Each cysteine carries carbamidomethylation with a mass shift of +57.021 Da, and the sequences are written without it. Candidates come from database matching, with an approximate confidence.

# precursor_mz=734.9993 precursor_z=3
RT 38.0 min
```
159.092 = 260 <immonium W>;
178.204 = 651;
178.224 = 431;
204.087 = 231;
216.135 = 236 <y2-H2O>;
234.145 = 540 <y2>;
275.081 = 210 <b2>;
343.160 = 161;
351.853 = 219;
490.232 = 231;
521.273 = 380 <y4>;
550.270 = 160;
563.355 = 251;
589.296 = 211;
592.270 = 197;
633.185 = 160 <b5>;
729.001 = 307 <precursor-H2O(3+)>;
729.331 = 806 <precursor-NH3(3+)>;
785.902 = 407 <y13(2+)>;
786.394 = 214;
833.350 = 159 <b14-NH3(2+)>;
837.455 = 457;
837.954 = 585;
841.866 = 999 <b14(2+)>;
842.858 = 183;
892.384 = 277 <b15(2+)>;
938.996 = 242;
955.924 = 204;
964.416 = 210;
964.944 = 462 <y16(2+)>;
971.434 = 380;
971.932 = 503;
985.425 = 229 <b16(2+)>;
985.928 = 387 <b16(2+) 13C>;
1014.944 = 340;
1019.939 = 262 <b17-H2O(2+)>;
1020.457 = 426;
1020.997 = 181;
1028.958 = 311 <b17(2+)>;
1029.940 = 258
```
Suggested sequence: CNDQDTRTSYRIGDTWSK
Probability correct: 0.90
Mods: only the fixed ones
Chemical formula: C90H139N29O34S
Precursor mass error: +0.0 ppm
Bonds covered: 6 of 17
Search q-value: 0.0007
Order not shown by the fragments: C1-N2, D3-D5, T6-D14

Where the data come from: Species of origin: Macaca mulatta. The sample: material: depleted plasma; health: cortical injury of primary motor cortex; time: 14 days after injury (before second infusion). The proteins underwent trypsin digestion. Tandem mass spectra were obtained on Orbitrap Fusion Lumos by means of HCD fragmentation.